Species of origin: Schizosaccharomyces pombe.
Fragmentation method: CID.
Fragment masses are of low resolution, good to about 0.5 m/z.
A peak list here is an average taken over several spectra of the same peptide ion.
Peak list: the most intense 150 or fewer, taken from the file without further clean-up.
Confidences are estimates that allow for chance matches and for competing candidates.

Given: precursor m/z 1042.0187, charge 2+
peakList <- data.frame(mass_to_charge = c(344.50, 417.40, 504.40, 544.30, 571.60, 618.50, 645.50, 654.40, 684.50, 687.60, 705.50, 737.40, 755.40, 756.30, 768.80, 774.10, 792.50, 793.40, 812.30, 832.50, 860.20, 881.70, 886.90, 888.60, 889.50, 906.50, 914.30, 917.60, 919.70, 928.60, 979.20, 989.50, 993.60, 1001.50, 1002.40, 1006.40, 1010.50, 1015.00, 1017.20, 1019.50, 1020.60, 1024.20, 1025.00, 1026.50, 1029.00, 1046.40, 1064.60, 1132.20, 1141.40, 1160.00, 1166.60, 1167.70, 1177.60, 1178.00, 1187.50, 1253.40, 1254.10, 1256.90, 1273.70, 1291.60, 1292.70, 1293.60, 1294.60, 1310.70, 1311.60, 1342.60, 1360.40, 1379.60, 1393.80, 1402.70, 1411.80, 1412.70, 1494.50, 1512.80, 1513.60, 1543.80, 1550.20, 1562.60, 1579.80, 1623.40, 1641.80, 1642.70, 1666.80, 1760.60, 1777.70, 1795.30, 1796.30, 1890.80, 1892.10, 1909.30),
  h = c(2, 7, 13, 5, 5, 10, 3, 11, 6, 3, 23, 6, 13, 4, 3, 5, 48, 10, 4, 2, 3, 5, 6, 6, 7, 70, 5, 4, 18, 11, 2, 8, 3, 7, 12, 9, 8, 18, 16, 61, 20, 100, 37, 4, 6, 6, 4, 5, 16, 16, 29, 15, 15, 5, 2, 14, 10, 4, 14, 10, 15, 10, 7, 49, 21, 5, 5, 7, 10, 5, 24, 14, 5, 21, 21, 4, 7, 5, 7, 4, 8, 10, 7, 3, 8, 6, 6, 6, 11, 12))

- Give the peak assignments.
  417.40 = y(3) +EIR; 504.40 = y(4) +S; 618.50 = y(5) +N; 705.50 = y(6) +S; 792.50 = y(7) +S; 906.50 = y(8) +N; 1019.50 = y(9) +L; 1166.60 = y(10) +F; 1253.40 = y(11) +S; 1310.70 = y(12) +G; 1411.80 = y(13) +T; 1512.80 = y(14) +T; 1641.80 = y(15) +E; 928.60 = y(17)^2 +TL; 917.60 = b(9); 1064.60 = b(10) +F; 1177.60 = b(11) +L; 1291.60 = b(12) +N; 1579.80 = b(15) +SSN; 1666.80 = b(16) +S; 888.60 = y(8)-H2O; 1001.50 = y(9)-H2O; 1292.70 = y(12)-H2O; 1393.80 = y(13)-H2O; 919.70 = y(17)-H2O^2; 654.40 = b(6)-H2O; 755.40 = b(7)-H2O; 1273.70 = b(12)-H2O; 1892.10 = b(18)-NH3; 793.40 = y(7) M+1; 1020.60 = y(9) M+1; 1167.70 = y(10) M+1; 1293.60 = y(12)-H2O M+1; 1311.60 = y(12) M+1; 1412.70 = y(13) M+1

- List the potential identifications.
  1. VQTLETTGSFLNSSNSEIR: 99%

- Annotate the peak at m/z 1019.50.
  You are looking at y(9) at m/z 1019.50, which corresponds to the last 9 residues (LNSSNSEIR), charge 1+.

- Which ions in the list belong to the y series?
  y3, y4, y5, y6, y7, y8, y9, y10, y11, y12, y13, y14, y15 and y17.

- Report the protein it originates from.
  DNA polymerase epsilon subunit B (dpb2, O94263), residues 112 to 130.